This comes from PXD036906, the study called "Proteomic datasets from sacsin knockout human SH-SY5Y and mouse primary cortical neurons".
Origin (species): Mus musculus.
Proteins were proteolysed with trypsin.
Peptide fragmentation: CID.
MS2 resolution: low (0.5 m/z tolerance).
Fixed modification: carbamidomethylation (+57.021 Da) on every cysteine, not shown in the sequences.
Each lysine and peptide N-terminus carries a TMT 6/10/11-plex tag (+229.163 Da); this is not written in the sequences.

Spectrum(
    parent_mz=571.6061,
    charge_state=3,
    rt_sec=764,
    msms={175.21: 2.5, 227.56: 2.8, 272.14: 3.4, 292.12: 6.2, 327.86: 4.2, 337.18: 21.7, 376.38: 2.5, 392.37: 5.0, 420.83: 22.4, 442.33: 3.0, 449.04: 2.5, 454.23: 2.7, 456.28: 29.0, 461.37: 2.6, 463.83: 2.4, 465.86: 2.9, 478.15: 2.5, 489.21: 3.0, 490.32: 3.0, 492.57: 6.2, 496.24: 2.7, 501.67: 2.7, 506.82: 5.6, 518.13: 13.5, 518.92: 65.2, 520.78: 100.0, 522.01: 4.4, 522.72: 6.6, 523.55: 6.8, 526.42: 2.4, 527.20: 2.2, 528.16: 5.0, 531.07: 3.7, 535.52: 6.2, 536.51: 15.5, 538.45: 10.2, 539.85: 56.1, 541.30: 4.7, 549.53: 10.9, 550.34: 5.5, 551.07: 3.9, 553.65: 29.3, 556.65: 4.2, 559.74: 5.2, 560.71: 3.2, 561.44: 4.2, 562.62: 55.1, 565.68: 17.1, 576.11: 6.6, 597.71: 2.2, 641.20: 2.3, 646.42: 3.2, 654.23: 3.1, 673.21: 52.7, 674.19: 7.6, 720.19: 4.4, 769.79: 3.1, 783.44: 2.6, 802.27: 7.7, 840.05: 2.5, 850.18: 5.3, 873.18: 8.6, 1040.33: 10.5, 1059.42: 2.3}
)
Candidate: SHEAGEAEPGSQER (confidence 99%)
Modified residues: only the fixed ones
Precursor mass error: +0.0 ppm
Cleavages seen: 10 of 13
Measured neutral mass: 1711.796 Da
Marked peaks: 518.92 y(4), 576.11 y(5), 673.21 y(6), 337.18 y(6)²⁺, 802.27 y(7), 873.18 y(8), 501.67 y(9)²⁺, 1059.42 y(10), 454.23 b(2), 654.23 b(4), 420.83 b(6)²⁺, 456.28 b(7)²⁺, 1040.33 b(8), 520.78 b(8)²⁺, 597.71 b(10)²⁺, 641.20 b(11)²⁺, 769.79 b(13)²⁺, 674.19 y(6) isotope